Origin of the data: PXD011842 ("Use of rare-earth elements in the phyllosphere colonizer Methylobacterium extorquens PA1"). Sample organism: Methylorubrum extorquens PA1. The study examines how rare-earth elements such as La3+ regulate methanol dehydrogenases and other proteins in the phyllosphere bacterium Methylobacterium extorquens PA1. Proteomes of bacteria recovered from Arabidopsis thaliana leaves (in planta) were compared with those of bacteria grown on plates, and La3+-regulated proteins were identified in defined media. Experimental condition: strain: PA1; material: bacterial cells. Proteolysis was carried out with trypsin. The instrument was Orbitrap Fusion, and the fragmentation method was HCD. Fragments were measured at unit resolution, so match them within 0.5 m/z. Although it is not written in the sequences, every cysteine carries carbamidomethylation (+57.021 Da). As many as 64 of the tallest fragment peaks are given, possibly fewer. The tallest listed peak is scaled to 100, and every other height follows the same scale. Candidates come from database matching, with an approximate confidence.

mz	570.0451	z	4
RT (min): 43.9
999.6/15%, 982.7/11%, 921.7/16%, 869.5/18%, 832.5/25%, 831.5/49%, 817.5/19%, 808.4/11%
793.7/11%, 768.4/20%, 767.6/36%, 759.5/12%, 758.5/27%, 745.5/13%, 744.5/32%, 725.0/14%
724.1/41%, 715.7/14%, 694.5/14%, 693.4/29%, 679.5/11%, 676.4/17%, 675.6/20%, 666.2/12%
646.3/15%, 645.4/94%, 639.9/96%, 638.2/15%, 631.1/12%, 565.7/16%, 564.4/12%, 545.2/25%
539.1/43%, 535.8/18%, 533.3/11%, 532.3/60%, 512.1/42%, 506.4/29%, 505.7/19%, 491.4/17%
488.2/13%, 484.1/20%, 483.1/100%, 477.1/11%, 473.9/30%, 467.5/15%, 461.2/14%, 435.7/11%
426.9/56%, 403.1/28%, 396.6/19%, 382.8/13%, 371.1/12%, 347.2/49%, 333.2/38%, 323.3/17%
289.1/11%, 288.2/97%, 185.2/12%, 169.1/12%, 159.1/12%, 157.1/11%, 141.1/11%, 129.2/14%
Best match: VRDQGHVEGKGDPASVLEDLR [0.99]
Modified residues: none
Chemical formula: C95H157N31O34
Matched intensity: 59%
Backbone bonds with an ion: 8 of 20
Source protein: Shikimate kinase (aroK, A0A2N9ASR7)
Protein positions: 244-264
Organism: Methylorubrum extorquens
Measured neutral mass: 2276.151 Da
Residues whose order the peaks leave open: V1-D3, Q4-H6, V7-D12, P13-A14, E18-D19, L20-R21
Identified fragments:
mz,ion
288.2,y2 +LR
532.3,y4 +ED
645.4,y5 +L
323.3,y5^2+
744.5,y6 +V
831.5,y7 +S
999.6,y9 +PA
371.1,b3 +VRD
693.4,b6 +QGH
347.2,b6^2+
639.9,b12^2+
426.9,b12^3+
724.1,b14^2+ +PA
483.1,b14^3+
767.6,b15^2+ +S
512.1,b15^3+
157.1,y1-H2O
982.7,y9-NH3
758.5,b15-H2O^2+
565.7,p-H2O^4+
533.3,y4 isotope
646.3,y5 isotope
694.5,b6 isotope
745.5,y6 isotope
832.5,y7 isotope